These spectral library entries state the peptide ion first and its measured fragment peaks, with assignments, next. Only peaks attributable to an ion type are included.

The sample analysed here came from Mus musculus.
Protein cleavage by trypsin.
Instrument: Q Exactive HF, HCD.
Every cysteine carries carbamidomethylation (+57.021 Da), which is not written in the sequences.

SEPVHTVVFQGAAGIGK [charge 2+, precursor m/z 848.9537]
101.071 152 Imm-Q
110.071 999 Imm-H
120.081 426 Imm-F
129.102 455 y1-H2O
130.086 245 y1-NH3
147.113 279 y1
186.123 194 y2-H2O
187.108 125 y2-NH3
189.086 139 a2
204.134 658 y2
217.082 310 b2
257.124 83 internal-QGA
314.134 215 b3
317.215 122 y3
334.187 182 internal-PVH
338.181 104 internal-VHT
374.239 323 y4
435.233 108 internal-PVHT
445.280 210 y5
522.264 103 a5
550.261 115 b5
573.340 150 y7
633.295 88 b6-H2O
633.851 207 y13-H2O 2+
642.852 141 y13 2+
651.303 117 b6
731.905 81 y15-H2O 2+
732.368 125 b7-H2O
740.916 82 y15 2+
831.428 90 b8-H2O
840.441 108 parent-NH3 2+
947.527 215 y10
1046.598 203 y11
1147.655 210 y12
1284.702 125 y13
Probability correct: 99%